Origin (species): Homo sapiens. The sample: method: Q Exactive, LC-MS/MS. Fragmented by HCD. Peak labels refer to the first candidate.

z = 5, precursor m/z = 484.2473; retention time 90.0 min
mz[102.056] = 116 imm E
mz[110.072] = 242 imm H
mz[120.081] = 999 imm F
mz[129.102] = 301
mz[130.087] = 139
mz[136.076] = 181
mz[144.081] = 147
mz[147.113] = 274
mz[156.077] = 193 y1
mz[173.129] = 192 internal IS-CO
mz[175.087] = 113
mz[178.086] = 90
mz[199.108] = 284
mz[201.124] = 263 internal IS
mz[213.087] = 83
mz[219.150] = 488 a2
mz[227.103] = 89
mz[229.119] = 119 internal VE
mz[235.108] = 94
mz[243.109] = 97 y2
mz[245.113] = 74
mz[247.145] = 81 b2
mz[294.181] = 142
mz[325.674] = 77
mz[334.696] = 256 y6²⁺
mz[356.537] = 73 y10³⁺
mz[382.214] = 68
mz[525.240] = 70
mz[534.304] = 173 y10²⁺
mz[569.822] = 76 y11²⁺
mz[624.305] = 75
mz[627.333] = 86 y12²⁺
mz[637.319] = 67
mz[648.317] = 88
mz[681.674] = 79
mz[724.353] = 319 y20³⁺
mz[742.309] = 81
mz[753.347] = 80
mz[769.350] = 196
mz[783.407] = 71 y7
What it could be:
- FVEGAREVEM(ox)DAVGKDGRVISH | 0.90
Modified residues: oxidation on M10
Molecular formula: C102H165N31O35S
Order taken from the database: F1-V2, E3-M10, V13-K15, G17-I20